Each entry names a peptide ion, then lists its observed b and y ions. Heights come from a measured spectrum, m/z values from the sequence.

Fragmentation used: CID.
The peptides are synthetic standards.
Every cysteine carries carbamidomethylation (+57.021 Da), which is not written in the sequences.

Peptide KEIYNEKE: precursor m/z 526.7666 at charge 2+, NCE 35
```
258.145, 13 [b2];
276.155, 34 [y2];
371.229, 45 [b3];
398.198, 11 [y6^2+];
405.198, 50 [y3];
453.240, 16 [b7^2+];
462.719, 18 [y7^2+];
519.241, 50 [y4];
534.292, 24 [b4];
648.335, 26 [b5];
682.304, 61 [y5];
777.378, 82 [b6];
795.388, 63 [y6];
905.473, 37 [b7];
924.431, 100 [y7]
```

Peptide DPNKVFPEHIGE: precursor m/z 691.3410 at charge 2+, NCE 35
```
318.166, 2 [y3];
455.225, 9 [y4];
528.280, 2 [y9^2+];
532.762, 16 [b9^2+];
554.293, 10 [b5];
584.267, 3 [y5];
585.301, 10 [y10^2+];
589.304, 20 [b10^2+];
617.814, 8 [b11^2+];
633.828, 100 [y11^2+];
681.320, 33 [y6];
701.362, 15 [b6];
798.414, 1 [b7];
828.389, 29 [y7];
927.457, 18 [y8];
1055.552, 5 [y9];
1064.516, 4 [b9]
```

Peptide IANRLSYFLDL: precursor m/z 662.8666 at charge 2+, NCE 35
```
247.129, 14 [y2];
299.171, 4 [b3];
360.213, 11 [y3];
409.730, 2 [b7^2+];
455.272, 5 [b4];
483.264, 14 [b8^2+];
507.281, 22 [y4];
539.806, 34 [b9^2+];
568.357, 34 [b5];
570.806, 17 [y9^2+];
597.319, 100 [b10^2+];
606.325, 51 [y10^2+];
655.389, 17 [b6];
670.345, 4 [y5];
757.377, 14 [y6];
818.452, 47 [b7];
870.461, 5 [y7];
965.520, 46 [b8];
1026.562, 5 [y8];
1078.604, 45 [b9];
1140.605, 7 [y9];
1193.631, 5 [b10];
1211.642, 2 [y10]
```

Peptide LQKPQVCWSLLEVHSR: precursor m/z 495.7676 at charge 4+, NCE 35
```
200.109, 2 [y3^2+];
242.150, 8 [b2];
249.643, 6 [y4^2+];
262.151, 3 [y2];
314.164, 3 [y5^2+];
347.716, 3 [b6^2+];
370.245, 6 [b3];
376.205, 1 [y9^3+];
399.210, 11 [y3];
427.248, 7 [y7^2+];
429.549, 7 [y10^3+];
462.571, 3 [y11^3+];
467.298, 7 [b4];
470.764, 9 [y8^2+];
520.771, 2 [b8^2+];
537.608, 10 [y13^3+];
563.804, 9 [y9^2+];
564.287, 9 [b9^2+];
573.640, 2 [b14^3+];
580.307, 100 [y14^3+];
595.356, 2 [b5];
602.650, 1 [b15^3+];
620.829, 6 [b10^2+];
622.993, 20 [y15^3+];
627.321, 12 [y5];
643.819, 16 [y10^2+];
677.371, 3 [b11^2+];
693.353, 4 [y11^2+];
694.425, 4 [b6];
740.405, 5 [y6];
741.892, 3 [b12^2+];
805.909, 13 [y13^2+];
853.489, 1 [y7];
854.455, 2 [b7];
940.521, 1 [y8]
```

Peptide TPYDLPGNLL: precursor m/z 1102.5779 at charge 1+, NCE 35
```
477.198, 4 [b4];
513.303, 100 [y5];
590.282, 23 [b5];
626.387, 15 [y6];
741.414, 2 [y7];
744.356, 1 [b7];
858.399, 20 [b8];
904.477, 2 [y8];
971.483, 36 [b9]
```

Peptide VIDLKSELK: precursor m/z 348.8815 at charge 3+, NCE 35
```
213.160, 12 [b2];
260.197, 11 [y2];
285.186, 1 [b5^2+];
302.687, 1 [y5^2+];
328.187, 21 [b3];
328.703, 4 [b6^2+];
359.229, 68 [y6^2+];
393.224, 4 [b7^2+];
416.742, 100 [y7^2+];
473.284, 53 [y8^2+];
476.271, 5 [y4];
604.366, 2 [y5]
```

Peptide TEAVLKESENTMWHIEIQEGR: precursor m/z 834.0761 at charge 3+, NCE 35
```
301.666, 2 [y5^2+];
302.135, 19 [b3];
361.183, 7 [y3];
386.216, 4 [b7^2+];
401.203, 11 [b4];
422.730, 3 [y7^2+];
429.732, 3 [b8^2+];
489.242, 10 [y4];
491.259, 26 [y8^2+];
494.253, 6 [b9^2+];
514.287, 10 [b5];
551.275, 4 [b10^2+];
584.299, 19 [y9^2+];
601.799, 8 [b11^2+];
602.326, 32 [y5];
642.382, 8 [b6];
649.819, 11 [y10^2+];
667.319, 6 [b12^2+];
700.343, 21 [y11^2+];
731.368, 82 [y6];
757.364, 100 [y12^2+];
760.359, 26 [b13^2+];
771.425, 23 [b7];
821.886, 19 [y13^2+];
828.888, 2 [b14^2+];
844.452, 57 [y7];
858.457, 7 [b8];
865.402, 42 [y14^2+];
885.430, 28 [b15^2+];
929.923, 69 [y15^2+];
949.951, 11 [b16^2+];
981.511, 59 [y8];
987.499, 14 [b9];
993.971, 94 [y16^2+];
1006.493, 17 [b17^2+];
1050.513, 92 [y17^2+];
1070.523, 10 [b18^2+];
1100.047, 18 [y18^2+];
1101.542, 18 [b10];
1135.044, 42 [b19^2+];
1163.555, 10 [b20^2+];
1167.591, 28 [y9];
1200.087, 3 [y20^2+];
1202.590, 9 [b11];
1298.631, 8 [y10];
1333.630, 13 [b12];
1399.679, 1 [y11];
1513.722, 2 [y12];
1519.710, 11 [b13]
```

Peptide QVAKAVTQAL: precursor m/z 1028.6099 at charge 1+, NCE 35
```
299.171, 4 [b3];
427.266, 4 [b4];
432.245, 2 [y4];
498.303, 10 [b5];
531.314, 2 [y5];
597.372, 32 [b6];
602.351, 5 [y6];
698.420, 25 [b7];
730.446, 24 [y7];
801.483, 32 [y8];
826.478, 56 [b8];
897.515, 100 [b9];
900.551, 3 [y9]
```

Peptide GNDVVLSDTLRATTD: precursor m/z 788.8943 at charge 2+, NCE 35
```
235.092, 5 [y2];
287.099, 9 [b3];
336.140, 7 [y3];
386.167, 14 [b4];
389.209, 7 [y7^2+];
407.177, 5 [y4];
446.722, 7 [y8^2+];
485.235, 20 [b5];
490.238, 5 [y9^2+];
546.780, 7 [y10^2+];
563.278, 30 [y5];
585.809, 20 [b11^2+];
596.314, 5 [y11^2+];
598.320, 20 [b6];
621.328, 11 [b12^2+];
645.849, 7 [y12^2+];
671.852, 80 [b13^2+];
676.362, 23 [y6];
685.352, 27 [b7];
703.362, 14 [y13^2+];
722.376, 100 [b14^2+];
760.384, 66 [y14^2+];
777.410, 23 [y7];
800.378, 7 [b8];
892.437, 41 [y8];
901.426, 9 [b9];
979.469, 73 [y9];
1014.510, 16 [b10];
1092.553, 75 [y10];
1170.611, 34 [b11];
1191.622, 30 [y11];
1241.648, 18 [b12];
1342.696, 25 [b13]
```